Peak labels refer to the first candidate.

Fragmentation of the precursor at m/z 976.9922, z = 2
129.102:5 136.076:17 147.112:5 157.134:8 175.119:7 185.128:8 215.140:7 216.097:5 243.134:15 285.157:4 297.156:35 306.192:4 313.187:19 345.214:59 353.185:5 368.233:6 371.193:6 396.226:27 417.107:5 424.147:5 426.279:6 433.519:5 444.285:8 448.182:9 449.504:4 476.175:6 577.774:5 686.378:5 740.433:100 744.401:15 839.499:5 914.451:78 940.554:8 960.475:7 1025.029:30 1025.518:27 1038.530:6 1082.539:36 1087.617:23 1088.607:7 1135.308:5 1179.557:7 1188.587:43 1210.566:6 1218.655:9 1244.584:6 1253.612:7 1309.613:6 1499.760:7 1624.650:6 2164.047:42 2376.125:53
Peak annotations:
y1-H2O: 129.10
imm. Y: 136.08
y1: 147.11
a2: 215.14
b2: 243.13
int. PAQ: 297.16
y3: 345.21
b3-H2O: 353.19
b3: 371.19
int. VPAQ: 396.23
y4: 444.29
y7: 740.43
y8: 839.50
y9: 940.55
y10: 1087.62
y11: 1218.66
Sequence: IEQSGGYMFTVPAQVPTK
P(correct): 99%
Molecular formula: C88H137N21O27S
Theoretical neutral mass: 1951.9713 Da
Precursor mass error: -0.8 ppm
Share of listed intensity explained: 40%
Bond coverage: 10 of 17
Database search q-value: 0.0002
Measured neutral mass: 1951.970 Da

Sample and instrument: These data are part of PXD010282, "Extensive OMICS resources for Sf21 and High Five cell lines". The study's record names Spodoptera frugiperda and Trichoplusia ni. Protease for the digest: trypsin. Processing: isotope clusters collapsed and converted to charge 1; other peaks left as measured.